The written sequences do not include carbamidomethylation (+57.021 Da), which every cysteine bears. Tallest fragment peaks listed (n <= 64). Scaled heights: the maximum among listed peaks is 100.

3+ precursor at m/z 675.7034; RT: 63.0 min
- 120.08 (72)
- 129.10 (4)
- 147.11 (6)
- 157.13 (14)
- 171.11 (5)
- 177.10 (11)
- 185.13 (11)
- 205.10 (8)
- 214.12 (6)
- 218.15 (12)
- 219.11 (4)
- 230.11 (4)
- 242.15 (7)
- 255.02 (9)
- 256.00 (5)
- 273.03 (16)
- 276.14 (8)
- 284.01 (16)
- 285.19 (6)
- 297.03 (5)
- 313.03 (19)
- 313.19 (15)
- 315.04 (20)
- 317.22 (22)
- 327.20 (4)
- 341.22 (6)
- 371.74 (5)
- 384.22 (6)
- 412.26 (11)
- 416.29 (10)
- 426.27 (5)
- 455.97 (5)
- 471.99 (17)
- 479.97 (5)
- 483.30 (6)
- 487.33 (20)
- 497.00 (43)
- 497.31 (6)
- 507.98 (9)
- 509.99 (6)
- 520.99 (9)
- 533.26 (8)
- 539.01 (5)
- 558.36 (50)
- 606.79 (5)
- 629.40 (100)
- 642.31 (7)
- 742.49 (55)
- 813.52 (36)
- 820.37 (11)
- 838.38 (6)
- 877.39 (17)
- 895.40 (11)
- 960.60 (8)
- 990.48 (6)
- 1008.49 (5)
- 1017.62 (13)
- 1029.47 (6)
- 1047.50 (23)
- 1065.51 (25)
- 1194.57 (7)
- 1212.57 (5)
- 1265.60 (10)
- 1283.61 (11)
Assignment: AGTFGTM[Oxidation]GVGLGFAIAAAVVAK, probability 99%
Mods: oxidation on M7
Calculated mass: 2024.0765 Da
Precursor error: +5.9 ppm
Share of listed intensity explained: 72%
Bond coverage: 14 of 21
From protein: 2-hydroxyacyl-CoA lyase 1 (HACL1, Q9UJ83)
Protein positions: 420-441
Order taken from the database: A1-T3, F4-V9
Marked peaks:
147.11	y1
218.15	y2
317.22	y3
416.29	y4
487.33	y5
558.36	y6
629.40	y7
742.49	y8
371.74	y8^2+
813.52	y9
960.60	y10
1017.62	y11
230.11	b3
838.38	b9
895.40	b10
1008.49	b11
1065.51	b12
1212.57	b13
1283.61	b14
129.10	y1-H2O
820.37	b9-H2O
877.39	b10-H2O
990.48	b11-H2O
1047.50	b12-H2O
1194.57	b13-H2O
1265.60	b14-H2O
157.13	int(AI-CO)
171.11	int(GL)
177.10	int(FG-CO)
185.13	int(AI)
205.10	int(FG)
214.12	int(GVG)
219.11	int(FA)
242.15	int(AAV)
276.14	int(GFA)
313.19	int(AAAV)
327.20	int(GVGL)
341.22	int(AAVV)
120.08	F immonium

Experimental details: organism=Homo sapiens. The fragments were produced by HCD.